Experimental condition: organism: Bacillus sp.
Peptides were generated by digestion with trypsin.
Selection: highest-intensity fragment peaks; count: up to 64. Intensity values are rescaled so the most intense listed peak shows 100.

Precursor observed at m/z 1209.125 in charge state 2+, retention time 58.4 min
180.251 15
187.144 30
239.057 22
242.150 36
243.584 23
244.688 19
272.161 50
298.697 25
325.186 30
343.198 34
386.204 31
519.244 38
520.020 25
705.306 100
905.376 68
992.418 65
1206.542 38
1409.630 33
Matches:
  LQTLGLTQGTVVTISAEGEDEQK, good, 90%
Modified residues: none | Molecular formula: C102H173N27O40 | Monoisotopic mass: 2416.2333 Da | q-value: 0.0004 | Residues whose order the peaks leave open: L1-Q2, L4-V12, T13-I14, A16-E17, G18-E19, D20-K23
Peak annotations:
242.150 b2
272.161 internal TLG
325.186 b3-18
343.198 b3
386.204 y3-18
519.244 y4
705.306 y6
905.376 y8
992.418 y9
1206.542 y11